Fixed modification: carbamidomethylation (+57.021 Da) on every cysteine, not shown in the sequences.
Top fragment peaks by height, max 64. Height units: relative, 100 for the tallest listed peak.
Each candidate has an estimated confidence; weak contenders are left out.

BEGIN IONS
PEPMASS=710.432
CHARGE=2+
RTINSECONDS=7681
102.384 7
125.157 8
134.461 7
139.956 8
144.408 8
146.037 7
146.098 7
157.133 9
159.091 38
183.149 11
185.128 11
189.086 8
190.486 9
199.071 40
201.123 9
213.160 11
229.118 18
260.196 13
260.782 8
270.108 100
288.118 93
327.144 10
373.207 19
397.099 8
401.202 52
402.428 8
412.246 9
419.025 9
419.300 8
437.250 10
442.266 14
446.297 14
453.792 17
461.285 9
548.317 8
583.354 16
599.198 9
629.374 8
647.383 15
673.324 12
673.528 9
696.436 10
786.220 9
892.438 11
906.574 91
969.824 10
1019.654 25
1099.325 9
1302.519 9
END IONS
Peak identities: 260.196 is y(2) | 446.297 is y(4) | 583.354 is y(5) | 696.436 is y(6) | 906.574 is y(8) | 453.792 is y(8)²⁺ | 1019.654 is y(9) | 288.118 is b(3) | 401.202 is b(4) | 199.071 is b(2)-H2O | 270.108 is b(3)-H2O | 189.086 is a(2) | 373.207 is a(4) | 157.133 is AI-CO internal | 185.128 is AI internal | 213.160 is VL internal | 437.250 is LHSV internal | 461.285 is PLLH internal | 548.317 is PLLHS internal | 647.383 is PLLHSV internal
Match: DTAIIPLLHSVLK
Estimated probability: 99%
Theoretical neutral mass: 1418.8497 Da; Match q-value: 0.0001

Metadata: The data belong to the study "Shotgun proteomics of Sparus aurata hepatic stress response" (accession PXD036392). The material is from Sparus aurata. Sample conditions: material: liver; trial: overcrowding; time: 54 days. The protease here was trypsin. The measurements were made on Q Exactive.